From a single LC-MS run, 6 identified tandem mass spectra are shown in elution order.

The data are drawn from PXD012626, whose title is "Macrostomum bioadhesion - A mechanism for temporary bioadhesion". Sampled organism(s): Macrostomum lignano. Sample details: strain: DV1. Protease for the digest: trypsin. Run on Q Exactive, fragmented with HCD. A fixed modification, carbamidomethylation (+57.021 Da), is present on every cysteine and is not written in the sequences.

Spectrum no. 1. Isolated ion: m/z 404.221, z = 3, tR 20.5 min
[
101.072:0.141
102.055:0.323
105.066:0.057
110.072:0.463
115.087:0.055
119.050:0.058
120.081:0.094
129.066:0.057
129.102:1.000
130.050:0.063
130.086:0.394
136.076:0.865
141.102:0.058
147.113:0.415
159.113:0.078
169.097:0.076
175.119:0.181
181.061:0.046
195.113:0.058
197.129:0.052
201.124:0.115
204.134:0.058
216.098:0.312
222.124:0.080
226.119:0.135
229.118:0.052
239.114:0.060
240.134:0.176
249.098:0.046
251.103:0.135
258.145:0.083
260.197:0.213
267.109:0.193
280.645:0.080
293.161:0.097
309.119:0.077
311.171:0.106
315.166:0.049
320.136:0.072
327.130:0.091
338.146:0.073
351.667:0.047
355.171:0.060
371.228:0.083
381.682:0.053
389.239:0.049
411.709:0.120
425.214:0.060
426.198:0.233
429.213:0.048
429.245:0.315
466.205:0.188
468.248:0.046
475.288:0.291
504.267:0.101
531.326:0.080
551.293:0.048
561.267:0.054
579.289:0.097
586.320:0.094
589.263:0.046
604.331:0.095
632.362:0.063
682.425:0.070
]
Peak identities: 101.072 Imm-Q | 102.055 Imm-E | 110.072 Imm-H | 129.102 y_1-H2O+ | 130.086 y_1-NH3+ | 147.113 y_1+ | 239.114 a_2+ | 249.098 b_2-H2O+ | 258.145 y_2-H2O+ | 267.109 b_2+ | 320.136 b_3-H2O+ | 338.146 b_3+ | 371.228 y_3-H2O+ | 389.239 y_3+ | 411.709 b_7++ | 466.205 b_4+ | 468.248 b_8++ | 504.267 y_4+ | 551.293 a_5+ | 579.289 b_5+ | 632.362 y_5+
Best hit: HEAQIKDLEK [99%]
Mods: none
Calculated mass: 1209.6354 Da
Species: Macrostomum lignano
Neutral mass: 1209.641 Da

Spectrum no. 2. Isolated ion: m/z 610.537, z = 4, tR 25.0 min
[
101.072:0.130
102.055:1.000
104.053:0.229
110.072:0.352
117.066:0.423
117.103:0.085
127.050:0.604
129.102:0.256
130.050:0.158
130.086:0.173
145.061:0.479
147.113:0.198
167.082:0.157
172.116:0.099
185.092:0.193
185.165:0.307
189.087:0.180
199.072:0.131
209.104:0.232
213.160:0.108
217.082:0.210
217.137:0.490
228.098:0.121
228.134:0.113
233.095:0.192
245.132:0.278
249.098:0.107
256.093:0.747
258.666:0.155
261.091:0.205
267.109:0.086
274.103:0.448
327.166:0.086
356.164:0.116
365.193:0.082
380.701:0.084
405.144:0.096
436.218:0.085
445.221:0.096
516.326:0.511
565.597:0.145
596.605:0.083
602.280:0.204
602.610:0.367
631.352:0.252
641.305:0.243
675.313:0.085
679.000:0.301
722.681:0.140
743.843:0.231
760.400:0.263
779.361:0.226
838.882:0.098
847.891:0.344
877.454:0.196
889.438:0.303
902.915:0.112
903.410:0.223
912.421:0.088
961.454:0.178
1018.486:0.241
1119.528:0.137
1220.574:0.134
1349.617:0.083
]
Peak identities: 101.072 Imm-Q | 102.055 Imm-E | 104.053 Imm-M | 110.072 Imm-H | 117.066 a_2+ | 127.050 b_2-H2O+ | 129.102 y_1-H2O+ | 130.086 y_1-NH3+ | 145.061 b_2+ | 147.113 y_1+ | 185.165 internal LV-CO | 189.087 internal SE-CO | 199.072 internal SE-H2O | 209.104 internal HA | 213.160 internal LV | 217.082 internal SE | 217.137 internal ML-CO | 228.134 internal VQ | 233.095 internal EM-CO | 245.132 internal ML | 249.098 internal HE-H2O | 256.093 b_3-H2O+ | 258.666 y_4++ | 261.091 internal EM | 267.109 internal HE | 274.103 b_3+ | 365.193 internal VQH | 380.701 y_6++ | 405.144 b_4+ | 436.218 y_7-H2O++ | 445.221 y_7++ | 516.326 y_4+ | 565.597 y_14+++ | 602.280 y_10-NH3++ | 631.352 y_5+ | 641.305 y_16+++ | 675.313 y_11++ | 679.000 y_17+++ | 722.681 y_18+++ | 743.843 y_12++ | 760.400 y_6+ | 779.361 y_13++ | 838.882 y_14-H2O++ | 847.891 y_14++ | 889.438 y_7+ | 902.915 y_15-H2O++ | 903.410 y_15-NH3++ | 961.454 y_16++ | 1018.486 y_8+ | 1119.528 y_9+ | 1220.574 y_10+ | 1349.617 y_11+
Best hit: GSEMLVQHAHETTEEEDNRVK [99%]
Mods: none
Calculated mass: 2438.1132 Da
Neutral mass: 2438.119 Da

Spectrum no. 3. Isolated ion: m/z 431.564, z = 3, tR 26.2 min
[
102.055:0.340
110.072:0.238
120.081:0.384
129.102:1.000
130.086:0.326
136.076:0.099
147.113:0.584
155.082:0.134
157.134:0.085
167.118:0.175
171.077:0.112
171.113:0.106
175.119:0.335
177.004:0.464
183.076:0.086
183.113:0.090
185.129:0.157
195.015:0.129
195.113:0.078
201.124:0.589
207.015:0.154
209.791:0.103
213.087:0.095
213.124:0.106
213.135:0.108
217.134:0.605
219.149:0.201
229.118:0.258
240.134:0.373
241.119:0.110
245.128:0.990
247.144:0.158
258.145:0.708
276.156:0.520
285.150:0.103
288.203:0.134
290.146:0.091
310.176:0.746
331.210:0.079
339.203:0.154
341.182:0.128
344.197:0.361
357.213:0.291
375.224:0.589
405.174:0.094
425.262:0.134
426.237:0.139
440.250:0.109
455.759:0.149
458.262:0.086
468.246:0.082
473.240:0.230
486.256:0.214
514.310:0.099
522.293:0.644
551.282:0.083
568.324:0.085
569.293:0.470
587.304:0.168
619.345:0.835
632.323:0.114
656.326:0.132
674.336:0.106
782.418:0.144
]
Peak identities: 102.055 Imm-E | 120.081 Imm-F | 129.102 y_1-H2O+ | 130.086 y_1-NH3+ | 147.113 y_1+ | 201.124 internal EV-CO | 217.134 internal PF-CO | 219.149 internal FV-CO | 229.118 internal EV | 240.134 b_2-H2O+ | 241.119 b_2-NH3+ | 245.128 internal PF | 247.144 internal FV | 258.145 b_2+ | 276.156 y_2+ | 285.150 b_5-H2O++ | 310.176 y_5++ | 339.203 b_3-H2O+ | 344.197 internal PFV | 357.213 b_3+ | 375.224 y_3+ | 458.262 a_4+ | 468.246 b_4-H2O+ | 473.240 internal PFVE | 486.256 b_4+ | 522.293 y_4+ | 569.293 b_5-H2O+ | 587.304 b_5+ | 619.345 y_5+ | 656.326 b_6-H2O+ | 674.336 b_6+
Best hit: KEVETSPFVEK [99%]
Mods: none
Calculated mass: 1291.6660 Da
Neutral mass: 1291.670 Da

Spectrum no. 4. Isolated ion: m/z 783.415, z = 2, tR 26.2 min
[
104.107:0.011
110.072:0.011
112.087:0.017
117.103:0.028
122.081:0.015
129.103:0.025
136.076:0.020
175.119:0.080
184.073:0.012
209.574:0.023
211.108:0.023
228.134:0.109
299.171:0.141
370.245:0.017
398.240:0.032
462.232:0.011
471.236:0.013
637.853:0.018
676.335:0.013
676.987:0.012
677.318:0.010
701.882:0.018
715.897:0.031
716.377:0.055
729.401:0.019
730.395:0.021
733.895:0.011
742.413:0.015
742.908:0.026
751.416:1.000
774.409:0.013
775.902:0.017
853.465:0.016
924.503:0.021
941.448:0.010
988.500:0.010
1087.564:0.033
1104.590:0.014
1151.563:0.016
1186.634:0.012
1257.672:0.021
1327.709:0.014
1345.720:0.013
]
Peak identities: 112.087 Imm-R-NH3 | 136.076 Imm-Y | 175.119 y_1+ | 211.108 b_2-NH3+ | 228.134 b_2+ | 299.171 b_3+ | 370.245 a_4+ | 398.240 b_4+ | 462.232 internal QAVY | 751.416 parent-CH4SO++ | 774.409 parent-H2O++ | 988.500 y_8-NH3+ | 1104.590 y_9-CH4SO+ | 1151.563 y_9-NH3+ | 1327.709 b_12-CH4SO+
Best hit: VQAVYATQNM(ox)LRR [90%]
Mods: oxidation on M10
Calculated mass: 1564.8144 Da
Neutral mass: 1564.815 Da

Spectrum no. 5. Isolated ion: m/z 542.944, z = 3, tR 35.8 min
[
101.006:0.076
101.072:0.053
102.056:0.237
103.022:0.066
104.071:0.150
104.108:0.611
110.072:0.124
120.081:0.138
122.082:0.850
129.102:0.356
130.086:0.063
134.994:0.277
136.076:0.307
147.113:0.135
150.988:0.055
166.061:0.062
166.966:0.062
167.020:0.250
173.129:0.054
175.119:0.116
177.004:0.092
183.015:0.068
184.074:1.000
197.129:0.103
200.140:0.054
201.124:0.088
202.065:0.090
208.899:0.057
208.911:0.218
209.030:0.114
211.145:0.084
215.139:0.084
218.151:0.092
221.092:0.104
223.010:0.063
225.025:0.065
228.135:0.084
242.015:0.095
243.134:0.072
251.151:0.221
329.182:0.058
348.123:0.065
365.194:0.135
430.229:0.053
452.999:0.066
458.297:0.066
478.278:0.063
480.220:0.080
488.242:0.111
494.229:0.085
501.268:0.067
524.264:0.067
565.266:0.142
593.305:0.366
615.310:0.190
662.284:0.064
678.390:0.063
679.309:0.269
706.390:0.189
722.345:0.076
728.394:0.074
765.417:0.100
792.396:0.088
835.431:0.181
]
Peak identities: 102.056 Imm-E | 110.072 Imm-H | 129.102 y_1-H2O+ | 130.086 y_1-NH3+ | 147.113 y_1+ | 200.140 y_2-H2O+ | 201.124 y_2-NH3+ | 218.151 y_2+ | 251.151 b_2+ | 329.182 y_3-H2O+ | 348.123 internal AM(ox)E | 365.194 b_3+ | 430.229 y_4-CH4SO+ | 478.278 b_4+ | 480.220 internal HNLD | 494.229 y_4+ | 501.268 y_5-CH4SO+ | 565.266 y_5+ | 593.305 b_5+ | 615.310 y_6-CH4SO+ | 662.284 y_6-NH3+ | 678.390 a_6+ | 679.309 y_6+ | 706.390 b_6+ | 728.394 y_7-CH4SO+ | 792.396 y_7+ | 835.431 b_7+
Best hit: IHNLDLEINAM(ox)EAK [99%]
Mods: oxidation on M11
Calculated mass: 1625.8083 Da
Neutral mass: 1625.810 Da

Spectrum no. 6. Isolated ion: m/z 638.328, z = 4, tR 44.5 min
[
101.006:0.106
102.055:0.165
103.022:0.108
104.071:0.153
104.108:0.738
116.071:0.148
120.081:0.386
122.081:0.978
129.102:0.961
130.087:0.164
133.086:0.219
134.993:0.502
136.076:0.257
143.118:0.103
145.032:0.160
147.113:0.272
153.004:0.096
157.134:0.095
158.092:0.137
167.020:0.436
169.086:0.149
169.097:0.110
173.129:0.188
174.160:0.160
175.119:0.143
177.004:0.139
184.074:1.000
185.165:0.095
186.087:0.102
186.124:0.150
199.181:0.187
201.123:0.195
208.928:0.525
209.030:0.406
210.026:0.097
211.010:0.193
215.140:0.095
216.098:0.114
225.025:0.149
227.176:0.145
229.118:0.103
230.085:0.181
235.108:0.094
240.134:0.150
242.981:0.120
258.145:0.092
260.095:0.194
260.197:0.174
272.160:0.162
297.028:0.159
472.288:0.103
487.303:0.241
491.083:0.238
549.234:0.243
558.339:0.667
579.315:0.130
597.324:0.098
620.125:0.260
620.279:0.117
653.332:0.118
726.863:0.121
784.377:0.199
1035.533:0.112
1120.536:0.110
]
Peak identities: 102.055 a_1+ | 120.081 Imm-F | 129.102 y_1-H2O+ | 130.087 y_1-NH3+ | 147.113 y_1+ | 240.134 b_2-H2O+ | 258.145 b_2+ | 260.197 y_2+ | 579.315 b_5-H2O+ | 597.324 b_5+ | 653.332 y_12++ | 726.863 y_13++ | 784.377 y_14++ | 1120.536 y_10+
Best hit: EKEPLVSSIDFGKDEDSTEALIK [90%]
Mods: none
Calculated mass: 2549.2748 Da
Neutral mass: 2549.283 Da